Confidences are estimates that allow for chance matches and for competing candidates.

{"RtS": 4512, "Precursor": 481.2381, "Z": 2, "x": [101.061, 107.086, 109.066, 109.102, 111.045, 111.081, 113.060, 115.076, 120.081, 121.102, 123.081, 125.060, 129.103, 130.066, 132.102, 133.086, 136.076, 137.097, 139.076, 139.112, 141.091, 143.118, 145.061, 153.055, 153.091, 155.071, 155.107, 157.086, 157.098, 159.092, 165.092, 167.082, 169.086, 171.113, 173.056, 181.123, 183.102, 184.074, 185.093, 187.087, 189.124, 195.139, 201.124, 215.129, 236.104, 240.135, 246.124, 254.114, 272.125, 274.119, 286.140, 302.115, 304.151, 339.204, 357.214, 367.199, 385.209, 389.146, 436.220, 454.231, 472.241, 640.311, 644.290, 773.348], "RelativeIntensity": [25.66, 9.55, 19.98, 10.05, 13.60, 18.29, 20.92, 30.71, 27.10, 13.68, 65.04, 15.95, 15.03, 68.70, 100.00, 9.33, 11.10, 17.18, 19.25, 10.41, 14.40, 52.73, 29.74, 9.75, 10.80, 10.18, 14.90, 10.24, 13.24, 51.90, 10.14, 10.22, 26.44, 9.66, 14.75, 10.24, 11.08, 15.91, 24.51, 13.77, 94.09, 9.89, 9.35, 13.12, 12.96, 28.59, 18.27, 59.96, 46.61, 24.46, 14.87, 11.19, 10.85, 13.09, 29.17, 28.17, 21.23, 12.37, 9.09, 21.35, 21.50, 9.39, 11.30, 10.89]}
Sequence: PSSISWDGL - 99%
Modifications: none
Formula: C43H64N10O15
Monoisotopic mass: 960.4553 Da
Intensity explained: 41%
From protein: Phosphatidylethanolamine-binding protein 1 (Pebp1, P70296)
Position in protein: 50-58
Protein's organism: Mus musculus
Order not shown by the fragments: P1-S2
Explained peaks: 132.102 [y1], 189.124 [y2], 254.114 [b3-H2O], 159.092 [imm(W)], 272.125 [b3], 357.214 [a4], 367.199 [b4-H2O], 185.093 [b2], 472.241 [b5], 454.231 [b5-H2O], 385.209 [b4], 286.140 [y3-H2O], 157.098 [a2], 389.146 [internal-SWD], 773.348 [b7], 304.151 [y3], 167.082 [b2-H2O], 171.113 [y2-H2O], 640.311 [b6-H2O]

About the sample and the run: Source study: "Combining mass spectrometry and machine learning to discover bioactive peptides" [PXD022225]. Biological source: Mus musculus. Conditions of this sample: material: brain; strain: C57BL/KS; genotype: Lepr db/+; health: lean control; time: age 15 weeks. Digestion protocol: none (no protease). Precursors were fragmented using HCD.